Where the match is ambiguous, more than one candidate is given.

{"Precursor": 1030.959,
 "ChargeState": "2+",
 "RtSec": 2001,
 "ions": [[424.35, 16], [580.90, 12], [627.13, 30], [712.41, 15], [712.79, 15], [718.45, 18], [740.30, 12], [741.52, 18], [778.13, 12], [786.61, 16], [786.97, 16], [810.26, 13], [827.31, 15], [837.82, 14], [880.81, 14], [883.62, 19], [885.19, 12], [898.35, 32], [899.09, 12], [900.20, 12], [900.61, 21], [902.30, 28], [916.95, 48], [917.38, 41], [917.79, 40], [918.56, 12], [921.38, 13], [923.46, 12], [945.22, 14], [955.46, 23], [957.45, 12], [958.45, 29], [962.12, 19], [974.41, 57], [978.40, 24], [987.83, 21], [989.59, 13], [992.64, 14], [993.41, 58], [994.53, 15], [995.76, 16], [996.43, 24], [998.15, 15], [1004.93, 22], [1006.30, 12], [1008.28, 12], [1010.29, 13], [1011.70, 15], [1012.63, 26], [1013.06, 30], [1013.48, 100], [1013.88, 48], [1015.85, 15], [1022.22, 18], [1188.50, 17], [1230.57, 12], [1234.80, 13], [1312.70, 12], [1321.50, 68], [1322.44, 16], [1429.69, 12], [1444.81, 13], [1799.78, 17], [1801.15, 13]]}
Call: [Acetyl]-MQSTHISGGSSGGGGGGGGEVSR - 90%
Modifications: acetylation on the N-terminus
Intensity explained: 19%
Bond coverage: 5 of 22
Stretches of unproven order: M1-H5, G8-G15, G16-V21, S22-R23
Interpreted peaks:
mz,ion
718.45,y8
1321.50,y17
627.13,b5
740.30,b6
827.31,b7
1799.78,b21
810.26,b7-NH3
923.46,b9-H2O
1010.29,b10-H2O
712.41,a6
786.61,y19^2 or b19^2
1022.22,parent-H2O^2
1322.44,y17 13C

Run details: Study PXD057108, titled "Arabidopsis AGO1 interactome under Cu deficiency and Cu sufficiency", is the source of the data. The sample was obtained from Arabidopsis thaliana. Experimental condition: strain: Col-0; material: seedlings; time: 12 days growth; extract: Strep-Tactin affinity purification of TST-AGO1 complexes. The enzyme used for digestion was trypsin. Spectra from Orbitrap Fusion, fragmentation method CID. Fragment masses are of low resolution, good to about 0.5 m/z.